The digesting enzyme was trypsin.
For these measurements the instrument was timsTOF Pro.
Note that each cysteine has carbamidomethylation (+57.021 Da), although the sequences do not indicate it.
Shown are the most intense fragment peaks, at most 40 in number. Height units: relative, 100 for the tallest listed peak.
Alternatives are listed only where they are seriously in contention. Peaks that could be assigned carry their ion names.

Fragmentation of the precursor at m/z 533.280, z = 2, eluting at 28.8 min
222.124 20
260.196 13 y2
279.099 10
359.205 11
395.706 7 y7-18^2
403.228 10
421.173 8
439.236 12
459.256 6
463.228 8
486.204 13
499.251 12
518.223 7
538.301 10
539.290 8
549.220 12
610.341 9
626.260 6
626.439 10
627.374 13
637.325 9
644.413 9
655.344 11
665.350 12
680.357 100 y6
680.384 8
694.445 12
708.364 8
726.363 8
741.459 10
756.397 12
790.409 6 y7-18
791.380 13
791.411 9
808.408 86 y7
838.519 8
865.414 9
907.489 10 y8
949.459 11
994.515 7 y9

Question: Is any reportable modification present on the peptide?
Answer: No, none to report.

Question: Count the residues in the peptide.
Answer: 10 residues.

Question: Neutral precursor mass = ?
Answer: 1064.545 Da. Working: subtract the proton mass 1.00728 from the m/z, then multiply by 2.

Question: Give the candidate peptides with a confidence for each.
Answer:
1. ASVQAAYDIK	confident, 99%

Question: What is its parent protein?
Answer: Peptidase M1 membrane alanine aminopeptidase domain-containing protein (SAMN05444388_102437, A0A1M5J9L9), residues 315 to 324.

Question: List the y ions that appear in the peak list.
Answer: y2, y6, y7, y8 and y9.

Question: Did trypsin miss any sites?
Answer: No site was missed.